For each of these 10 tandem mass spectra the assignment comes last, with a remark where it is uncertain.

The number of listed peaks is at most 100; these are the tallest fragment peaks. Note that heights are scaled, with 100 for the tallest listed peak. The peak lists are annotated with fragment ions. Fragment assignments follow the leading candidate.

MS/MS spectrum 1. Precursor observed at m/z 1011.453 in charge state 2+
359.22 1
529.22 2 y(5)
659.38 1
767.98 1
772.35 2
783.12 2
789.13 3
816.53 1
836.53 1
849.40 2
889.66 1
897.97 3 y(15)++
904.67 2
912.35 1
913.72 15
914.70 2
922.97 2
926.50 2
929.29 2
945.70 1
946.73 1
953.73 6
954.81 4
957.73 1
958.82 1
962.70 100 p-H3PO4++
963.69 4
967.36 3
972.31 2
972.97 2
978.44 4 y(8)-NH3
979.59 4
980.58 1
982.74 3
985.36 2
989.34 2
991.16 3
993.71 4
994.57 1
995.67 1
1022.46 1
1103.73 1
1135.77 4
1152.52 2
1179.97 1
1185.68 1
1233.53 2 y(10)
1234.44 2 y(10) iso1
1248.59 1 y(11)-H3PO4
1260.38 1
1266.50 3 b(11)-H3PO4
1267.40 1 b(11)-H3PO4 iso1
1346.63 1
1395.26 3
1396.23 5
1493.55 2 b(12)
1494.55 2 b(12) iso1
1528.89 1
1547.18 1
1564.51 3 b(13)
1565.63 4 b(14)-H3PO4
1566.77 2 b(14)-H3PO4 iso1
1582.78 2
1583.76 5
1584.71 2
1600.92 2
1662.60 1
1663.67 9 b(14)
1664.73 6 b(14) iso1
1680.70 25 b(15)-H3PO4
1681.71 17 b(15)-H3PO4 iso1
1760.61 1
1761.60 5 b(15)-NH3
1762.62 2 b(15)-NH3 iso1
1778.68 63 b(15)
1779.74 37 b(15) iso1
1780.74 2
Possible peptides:
  NLYGEVIGT[Phospho]RT[Phospho]EAVDPK (confidence 0.99)
Calculated monoisotopic mass: 2020.8908 Da
Bond coverage: 6 of 16
Observed mass: 2020.891 Da
Stretches of unproven order: N1-L2, Y3-I7, G8-E12, P16-K17

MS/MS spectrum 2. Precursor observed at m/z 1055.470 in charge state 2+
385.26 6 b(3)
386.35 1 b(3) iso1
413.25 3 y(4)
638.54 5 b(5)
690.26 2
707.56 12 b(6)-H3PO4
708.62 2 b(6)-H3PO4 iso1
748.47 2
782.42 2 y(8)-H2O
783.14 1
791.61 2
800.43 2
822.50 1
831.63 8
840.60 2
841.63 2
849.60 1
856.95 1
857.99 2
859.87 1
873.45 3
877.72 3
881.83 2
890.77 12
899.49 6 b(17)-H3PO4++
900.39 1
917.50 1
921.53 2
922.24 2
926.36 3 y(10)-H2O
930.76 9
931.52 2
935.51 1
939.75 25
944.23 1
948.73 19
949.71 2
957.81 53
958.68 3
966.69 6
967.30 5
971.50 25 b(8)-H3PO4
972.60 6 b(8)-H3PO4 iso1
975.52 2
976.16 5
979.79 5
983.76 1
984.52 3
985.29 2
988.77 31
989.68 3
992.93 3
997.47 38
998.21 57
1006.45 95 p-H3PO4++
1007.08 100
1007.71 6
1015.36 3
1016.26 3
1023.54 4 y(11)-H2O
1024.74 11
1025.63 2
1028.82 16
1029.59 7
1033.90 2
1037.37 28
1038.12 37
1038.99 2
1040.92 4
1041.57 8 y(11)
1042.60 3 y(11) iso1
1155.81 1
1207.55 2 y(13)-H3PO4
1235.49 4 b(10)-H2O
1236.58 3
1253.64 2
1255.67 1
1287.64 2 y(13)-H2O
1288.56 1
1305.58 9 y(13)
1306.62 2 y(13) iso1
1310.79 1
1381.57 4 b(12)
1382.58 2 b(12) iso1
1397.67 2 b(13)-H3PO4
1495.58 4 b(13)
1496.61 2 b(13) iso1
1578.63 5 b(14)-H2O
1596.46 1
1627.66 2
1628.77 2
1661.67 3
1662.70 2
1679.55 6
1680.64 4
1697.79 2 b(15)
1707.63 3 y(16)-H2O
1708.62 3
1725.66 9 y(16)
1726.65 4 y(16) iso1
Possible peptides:
  RVEPRS[Phospho]PS[Phospho]PSGANTTPTPV (confidence 0.95)
Calculated monoisotopic mass: 2108.9293 Da
Bond coverage: 7 of 18
Source protein: Ammonium transporter 1 member 1 (AMT1-1, P54144)
Location: 483-501
Observed mass: 2108.925 Da
Stretches of unproven order: R1-E3, P4-R5, P7-S8, P9-A12, P16-V19

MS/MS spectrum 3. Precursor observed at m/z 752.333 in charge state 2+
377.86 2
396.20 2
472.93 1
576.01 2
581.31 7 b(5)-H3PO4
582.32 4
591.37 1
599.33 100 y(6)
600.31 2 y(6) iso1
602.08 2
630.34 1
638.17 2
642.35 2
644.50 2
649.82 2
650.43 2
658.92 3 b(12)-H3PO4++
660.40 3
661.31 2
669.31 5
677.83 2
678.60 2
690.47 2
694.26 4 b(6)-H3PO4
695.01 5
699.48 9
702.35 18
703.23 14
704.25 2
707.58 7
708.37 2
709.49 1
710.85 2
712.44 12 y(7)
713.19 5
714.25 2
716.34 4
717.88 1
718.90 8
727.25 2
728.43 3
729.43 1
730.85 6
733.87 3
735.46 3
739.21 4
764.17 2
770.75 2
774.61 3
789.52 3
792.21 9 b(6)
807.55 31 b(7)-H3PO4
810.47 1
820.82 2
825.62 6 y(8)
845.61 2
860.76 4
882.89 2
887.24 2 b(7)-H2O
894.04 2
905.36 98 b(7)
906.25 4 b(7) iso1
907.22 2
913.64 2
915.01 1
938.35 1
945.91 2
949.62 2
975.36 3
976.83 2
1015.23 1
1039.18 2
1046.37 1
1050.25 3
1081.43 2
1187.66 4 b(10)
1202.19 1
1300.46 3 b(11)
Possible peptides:
  ST[Phospho]RS[Phospho]SLIPNALNA (confidence 0.25)
  S[Phospho]TRS[Phospho]SLIPNALNA (confidence 0.20)
  STRS[Phospho]S[Phospho]LIPNALNA (confidence 0.15)
  ST[Phospho]RSS[Phospho]LIPNALNA (confidence 0.10)
Observed mass: 1502.651 Da

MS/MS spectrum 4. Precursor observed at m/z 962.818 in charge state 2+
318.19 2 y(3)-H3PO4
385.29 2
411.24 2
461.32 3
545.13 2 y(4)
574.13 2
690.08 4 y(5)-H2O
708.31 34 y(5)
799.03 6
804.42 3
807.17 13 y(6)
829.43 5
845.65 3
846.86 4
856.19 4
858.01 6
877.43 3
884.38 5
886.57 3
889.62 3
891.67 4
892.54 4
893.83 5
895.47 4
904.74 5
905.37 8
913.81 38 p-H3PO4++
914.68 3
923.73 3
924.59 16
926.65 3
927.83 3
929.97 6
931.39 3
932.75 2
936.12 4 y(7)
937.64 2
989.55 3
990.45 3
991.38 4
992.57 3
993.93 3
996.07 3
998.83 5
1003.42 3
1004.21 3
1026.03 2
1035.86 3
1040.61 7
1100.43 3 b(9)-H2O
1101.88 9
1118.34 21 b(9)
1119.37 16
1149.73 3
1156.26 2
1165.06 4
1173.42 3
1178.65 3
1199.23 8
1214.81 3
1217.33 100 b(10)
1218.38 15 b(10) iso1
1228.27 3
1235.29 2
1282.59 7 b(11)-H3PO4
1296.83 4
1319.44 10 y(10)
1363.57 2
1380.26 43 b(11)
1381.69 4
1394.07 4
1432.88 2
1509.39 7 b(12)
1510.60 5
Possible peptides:
  TFDELS[Phospho]DTEVYEDS[Phospho]D (confidence 0.80)
  T[Phospho]FDELSDTEVYEDS[Phospho]D (confidence 0.15)
Source protein: Eukaryotic peptide chain release factor subunit 1-2 (ERF1-2, Q9LPV8)
Location: 420-434
Observed mass: 1923.621 Da

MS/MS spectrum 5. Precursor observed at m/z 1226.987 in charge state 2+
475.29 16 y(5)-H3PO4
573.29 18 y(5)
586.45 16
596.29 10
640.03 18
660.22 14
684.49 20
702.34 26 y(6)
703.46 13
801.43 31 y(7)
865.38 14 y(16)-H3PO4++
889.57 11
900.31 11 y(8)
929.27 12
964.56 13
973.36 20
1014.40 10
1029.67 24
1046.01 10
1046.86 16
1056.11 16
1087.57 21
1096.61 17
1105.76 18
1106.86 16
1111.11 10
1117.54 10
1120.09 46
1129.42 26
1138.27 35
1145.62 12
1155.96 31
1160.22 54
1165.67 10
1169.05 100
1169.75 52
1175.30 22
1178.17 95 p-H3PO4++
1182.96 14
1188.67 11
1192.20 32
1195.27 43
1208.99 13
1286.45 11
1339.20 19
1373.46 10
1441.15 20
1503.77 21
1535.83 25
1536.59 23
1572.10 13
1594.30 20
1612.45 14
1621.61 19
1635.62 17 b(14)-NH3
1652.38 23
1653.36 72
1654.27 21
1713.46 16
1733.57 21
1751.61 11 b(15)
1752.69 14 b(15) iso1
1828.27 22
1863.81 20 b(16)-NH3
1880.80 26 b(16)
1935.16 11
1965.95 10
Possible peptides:
  VFTYDNTAS[Phospho]ETDEVVETS[Phospho]TGK (confidence 0.35)
  VFTYDNTAS[Phospho]ETDEVVETST[Phospho]GK (confidence 0.20)
  VFTYDNT[Phospho]ASETDEVVETS[Phospho]TGK (confidence 0.10)
Observed mass: 2451.959 Da

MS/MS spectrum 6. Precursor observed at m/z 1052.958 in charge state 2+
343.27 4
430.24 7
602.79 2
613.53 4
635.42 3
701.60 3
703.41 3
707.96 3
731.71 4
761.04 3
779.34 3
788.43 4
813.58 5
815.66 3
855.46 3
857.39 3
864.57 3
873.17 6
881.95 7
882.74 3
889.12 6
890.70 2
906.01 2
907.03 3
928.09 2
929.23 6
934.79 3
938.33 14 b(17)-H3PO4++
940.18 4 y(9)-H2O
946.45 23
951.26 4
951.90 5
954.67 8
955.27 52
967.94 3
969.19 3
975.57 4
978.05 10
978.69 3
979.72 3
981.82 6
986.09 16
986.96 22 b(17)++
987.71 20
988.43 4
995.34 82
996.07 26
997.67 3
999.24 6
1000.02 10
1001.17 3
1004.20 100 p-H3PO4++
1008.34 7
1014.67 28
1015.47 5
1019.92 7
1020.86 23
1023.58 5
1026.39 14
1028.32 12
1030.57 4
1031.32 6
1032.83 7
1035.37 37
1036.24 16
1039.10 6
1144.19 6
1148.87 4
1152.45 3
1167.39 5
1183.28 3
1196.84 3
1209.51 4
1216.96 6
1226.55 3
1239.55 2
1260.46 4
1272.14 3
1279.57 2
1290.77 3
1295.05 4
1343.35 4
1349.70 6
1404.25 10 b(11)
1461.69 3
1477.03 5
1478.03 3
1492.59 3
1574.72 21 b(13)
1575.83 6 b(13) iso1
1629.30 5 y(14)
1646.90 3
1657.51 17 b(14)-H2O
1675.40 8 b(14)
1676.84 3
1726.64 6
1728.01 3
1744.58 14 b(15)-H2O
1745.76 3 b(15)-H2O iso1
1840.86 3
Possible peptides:
  HQPLHSLS[Phospho]S[Phospho]QEGLTSPIN (confidence 0.55)
  HQPLHS[Phospho]LSS[Phospho]QEGLTSPIN (confidence 0.15)
  HQPLHS[Phospho]LS[Phospho]SQEGLTSPIN (confidence 0.10)
  HQPLHSLS[Phospho]SQEGLTS[Phospho]PIN (confidence 0.05)
Observed mass: 2103.901 Da

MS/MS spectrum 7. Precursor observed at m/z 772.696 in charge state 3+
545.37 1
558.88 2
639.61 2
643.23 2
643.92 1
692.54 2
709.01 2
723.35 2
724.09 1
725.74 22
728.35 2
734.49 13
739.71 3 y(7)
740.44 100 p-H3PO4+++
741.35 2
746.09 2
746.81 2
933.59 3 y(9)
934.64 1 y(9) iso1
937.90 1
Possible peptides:
  [Acetyl]-MELESTS[Phospho]NGRRPPPPAEIGR (confidence 0.40)
  [Acetyl]-MELES[Phospho]TSNGRRPPPPAEIGR (confidence 0.35)
  [Acetyl]-MELEST[Phospho]SNGRRPPPPAEIGR (confidence 0.10)
Observed mass: 2315.066 Da

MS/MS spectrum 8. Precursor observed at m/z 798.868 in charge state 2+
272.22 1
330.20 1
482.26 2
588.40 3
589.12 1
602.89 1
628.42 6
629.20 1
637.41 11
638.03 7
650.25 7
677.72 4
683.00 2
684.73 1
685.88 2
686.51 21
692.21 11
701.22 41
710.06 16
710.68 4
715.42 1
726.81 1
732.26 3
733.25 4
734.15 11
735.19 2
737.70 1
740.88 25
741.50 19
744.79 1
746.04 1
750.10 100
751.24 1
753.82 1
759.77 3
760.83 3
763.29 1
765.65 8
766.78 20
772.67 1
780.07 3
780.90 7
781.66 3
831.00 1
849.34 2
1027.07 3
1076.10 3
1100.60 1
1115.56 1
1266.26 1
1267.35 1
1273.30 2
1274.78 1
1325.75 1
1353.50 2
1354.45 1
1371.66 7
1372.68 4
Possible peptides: unassigned
Observed mass: 1595.721 Da

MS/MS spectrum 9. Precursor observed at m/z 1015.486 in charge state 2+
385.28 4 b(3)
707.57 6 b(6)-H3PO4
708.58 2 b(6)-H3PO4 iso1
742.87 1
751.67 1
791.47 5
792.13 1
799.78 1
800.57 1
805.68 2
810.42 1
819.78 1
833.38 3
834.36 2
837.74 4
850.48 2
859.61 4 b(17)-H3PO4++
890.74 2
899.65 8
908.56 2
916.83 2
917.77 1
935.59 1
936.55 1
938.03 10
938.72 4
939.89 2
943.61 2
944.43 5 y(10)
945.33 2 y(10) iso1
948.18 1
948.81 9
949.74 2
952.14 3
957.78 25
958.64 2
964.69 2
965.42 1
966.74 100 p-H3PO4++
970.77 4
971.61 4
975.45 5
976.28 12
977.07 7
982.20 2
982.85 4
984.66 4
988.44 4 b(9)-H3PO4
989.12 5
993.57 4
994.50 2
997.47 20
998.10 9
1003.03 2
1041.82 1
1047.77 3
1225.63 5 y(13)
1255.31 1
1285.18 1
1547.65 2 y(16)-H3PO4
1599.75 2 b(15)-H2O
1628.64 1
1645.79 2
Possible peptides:
  RVEPRS[Phospho]PSPSGANTTPTPV (confidence 0.75)
  RVEPRSPS[Phospho]PSGANTTPTPV (confidence 0.10)
Source protein: Ammonium transporter 1 member 1 (AMT1-1, P54144)
Location: 483-501
Observed mass: 2028.957 Da

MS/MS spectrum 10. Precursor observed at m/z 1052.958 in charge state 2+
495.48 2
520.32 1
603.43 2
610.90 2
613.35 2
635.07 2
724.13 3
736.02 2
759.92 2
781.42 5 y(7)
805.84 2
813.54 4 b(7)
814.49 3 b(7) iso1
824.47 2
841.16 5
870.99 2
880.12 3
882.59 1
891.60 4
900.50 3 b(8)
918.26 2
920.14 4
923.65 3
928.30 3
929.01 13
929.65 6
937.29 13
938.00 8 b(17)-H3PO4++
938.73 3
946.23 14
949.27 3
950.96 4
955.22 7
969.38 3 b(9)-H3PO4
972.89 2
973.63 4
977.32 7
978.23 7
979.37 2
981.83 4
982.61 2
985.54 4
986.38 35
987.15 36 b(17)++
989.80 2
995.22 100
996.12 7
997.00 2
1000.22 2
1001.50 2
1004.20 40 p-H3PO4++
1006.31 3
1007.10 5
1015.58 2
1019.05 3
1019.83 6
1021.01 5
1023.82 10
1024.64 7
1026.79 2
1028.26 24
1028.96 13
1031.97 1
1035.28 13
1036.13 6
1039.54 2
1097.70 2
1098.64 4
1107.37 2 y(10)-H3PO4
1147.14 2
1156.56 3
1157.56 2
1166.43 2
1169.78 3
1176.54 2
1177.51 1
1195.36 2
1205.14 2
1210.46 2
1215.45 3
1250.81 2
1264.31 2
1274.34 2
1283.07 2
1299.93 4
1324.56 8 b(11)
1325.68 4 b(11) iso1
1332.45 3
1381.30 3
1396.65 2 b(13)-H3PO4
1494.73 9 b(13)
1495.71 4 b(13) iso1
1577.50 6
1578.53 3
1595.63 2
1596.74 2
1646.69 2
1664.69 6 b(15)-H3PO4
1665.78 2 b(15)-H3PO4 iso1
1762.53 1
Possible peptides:
  HQPLHSLSS[Phospho]QEGLTS[Phospho]PIN (confidence 0.85)
  HQPLHSLS[Phospho]SQEGLTS[Phospho]PIN (confidence 0.05)
Calculated monoisotopic mass: 2103.9028 Da
Bond coverage: 5 of 17
Observed mass: 2103.901 Da
Stretches of unproven order: H1-L7, S9-E11, G12-L13, T14-I17

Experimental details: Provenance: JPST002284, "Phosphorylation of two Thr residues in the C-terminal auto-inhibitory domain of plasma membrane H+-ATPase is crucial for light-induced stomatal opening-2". Organism(s): Arabidopsis thaliana. Phosphoproteome analysis of Arabidopsis guard cell protoplasts from wild type and phot1-5 phot2-1 mutant, kept under red light with or without a blue light pulse. The aim is to find which H+-ATPase sites are phosphorylated in response to blue light in a phototropin-dependent way. Guard cell protoplasts, TCA precipitation, urea lysis, reduction/alkylation, Lys-C/trypsin digestion, HAMMOC titania phosphopeptide enrichment, nanoLC C18 (80 min gradient), LTQ-Orbitrap DDA. Proteins were subjected to digestion with trypsin. For these measurements the instrument was LTQ Orbitrap. MS2 resolution: low (0.5 m/z tolerance).